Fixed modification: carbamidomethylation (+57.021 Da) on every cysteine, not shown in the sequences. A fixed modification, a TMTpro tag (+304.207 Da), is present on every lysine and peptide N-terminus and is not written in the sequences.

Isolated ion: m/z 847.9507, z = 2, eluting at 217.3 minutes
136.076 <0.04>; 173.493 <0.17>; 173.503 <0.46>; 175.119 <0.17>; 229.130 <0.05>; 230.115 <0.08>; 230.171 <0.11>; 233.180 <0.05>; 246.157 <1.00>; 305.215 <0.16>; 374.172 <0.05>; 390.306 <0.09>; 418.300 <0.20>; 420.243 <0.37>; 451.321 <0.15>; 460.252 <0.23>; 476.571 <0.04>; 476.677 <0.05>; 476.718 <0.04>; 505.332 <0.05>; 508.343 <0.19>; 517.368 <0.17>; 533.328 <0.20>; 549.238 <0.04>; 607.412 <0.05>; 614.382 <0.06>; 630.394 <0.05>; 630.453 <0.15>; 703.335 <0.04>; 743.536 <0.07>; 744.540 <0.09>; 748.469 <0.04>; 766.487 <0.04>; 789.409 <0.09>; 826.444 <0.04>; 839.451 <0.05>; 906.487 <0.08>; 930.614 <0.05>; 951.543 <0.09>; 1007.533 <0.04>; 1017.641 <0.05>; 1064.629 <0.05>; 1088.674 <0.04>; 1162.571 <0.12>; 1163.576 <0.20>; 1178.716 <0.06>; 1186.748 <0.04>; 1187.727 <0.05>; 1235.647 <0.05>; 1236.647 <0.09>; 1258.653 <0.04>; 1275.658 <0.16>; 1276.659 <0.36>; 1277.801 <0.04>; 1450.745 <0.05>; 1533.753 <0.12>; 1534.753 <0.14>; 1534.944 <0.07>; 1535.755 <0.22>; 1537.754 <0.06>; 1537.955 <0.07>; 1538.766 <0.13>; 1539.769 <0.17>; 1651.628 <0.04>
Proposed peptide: DLPFETLDVDAR (prob. 0.99)
Mods: only the fixed ones; Formula: C69[13C]7H120N16[15N]2O25; Precursor error: +1.2 ppm; Bonds covered: 7 of 11; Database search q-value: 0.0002; Source protein: Large ribosomal subunit protein mL39 (Mrpl39, Q9JKF7); Protein positions: 210-221; Precursor neutral mass: 1693.887 Da
Fragment ions:
y1: 175.119
y2-NH3: 229.130
y2: 246.157
cleaved tag: 305.215
int. PFE: 374.172
b1: 420.243
y4: 460.252
a2: 505.332
b2: 533.328
int. PFETLD: 703.335
y7: 789.409
b5: 906.487
b6: 1007.533
y10: 1162.571
b8: 1235.647
y11: 1275.658
Likely co-fragmented peptide: LVLLGESAVGK (2+, m/z 847.54): y1 451.321, y2 508.343, b2 517.368, y3 607.412, b3 630.453, b4 743.536, y7 951.543, y8 1064.629

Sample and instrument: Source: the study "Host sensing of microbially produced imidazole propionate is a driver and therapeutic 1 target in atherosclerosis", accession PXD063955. Organism: Mus musculus. Proteins were proteolysed with trypsin. Which instrument and fragmentation? Orbitrap Fusion and HCD.